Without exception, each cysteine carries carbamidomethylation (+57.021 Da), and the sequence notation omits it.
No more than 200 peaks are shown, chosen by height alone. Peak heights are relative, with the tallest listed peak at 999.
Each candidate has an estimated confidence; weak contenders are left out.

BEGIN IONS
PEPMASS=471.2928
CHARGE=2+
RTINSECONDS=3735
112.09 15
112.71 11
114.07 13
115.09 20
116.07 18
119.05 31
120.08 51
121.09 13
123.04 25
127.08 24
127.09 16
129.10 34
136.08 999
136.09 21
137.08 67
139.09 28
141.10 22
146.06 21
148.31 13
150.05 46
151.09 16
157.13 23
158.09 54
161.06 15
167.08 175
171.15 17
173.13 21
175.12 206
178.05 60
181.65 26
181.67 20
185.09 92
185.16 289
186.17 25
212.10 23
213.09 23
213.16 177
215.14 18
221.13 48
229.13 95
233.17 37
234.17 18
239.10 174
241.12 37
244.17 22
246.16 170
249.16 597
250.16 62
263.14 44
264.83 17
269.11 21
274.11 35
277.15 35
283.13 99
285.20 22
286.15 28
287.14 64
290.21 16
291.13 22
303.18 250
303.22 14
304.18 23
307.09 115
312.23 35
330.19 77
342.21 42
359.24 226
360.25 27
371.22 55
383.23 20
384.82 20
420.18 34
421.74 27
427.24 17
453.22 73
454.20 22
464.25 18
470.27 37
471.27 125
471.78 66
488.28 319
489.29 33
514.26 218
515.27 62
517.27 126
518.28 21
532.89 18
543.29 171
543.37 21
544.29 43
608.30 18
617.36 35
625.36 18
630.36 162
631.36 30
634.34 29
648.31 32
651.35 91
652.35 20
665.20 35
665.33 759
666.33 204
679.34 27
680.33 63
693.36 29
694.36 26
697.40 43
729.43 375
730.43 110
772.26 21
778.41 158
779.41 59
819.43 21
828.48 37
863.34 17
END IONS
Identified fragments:
175.12	y1 +R
303.18	y2 +Q
517.27	y4 +VD
630.36	y5 +L
729.43	y6 +V
213.16	b2 +LV
312.23	b3 +V
158.09	y1-NH3
286.15	y2-NH3
185.16	a2
112.09	imm R-NH3
186.17	a2 13C
304.18	y2 13C
518.28	y4 13C
631.36	y5 13C
730.43	y6 13C
Match: LVVLVDQR (confidence 0.99)
Matched intensity: 21%
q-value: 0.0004
Protein match: Uncharacterized NTE family protein Rv2565 (Rv2565, P9WIY7)
Protein positions: 243-250
Observed mass: 940.571 Da
Stretches of unproven order: L1-V2, V5-D6

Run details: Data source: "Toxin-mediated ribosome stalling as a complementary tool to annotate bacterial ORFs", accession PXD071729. The sample was sourced from Mycobacterium tuberculosis H37Rv. Digestion protease: trypsin. Note that the instrument was Orbitrap Eclipse.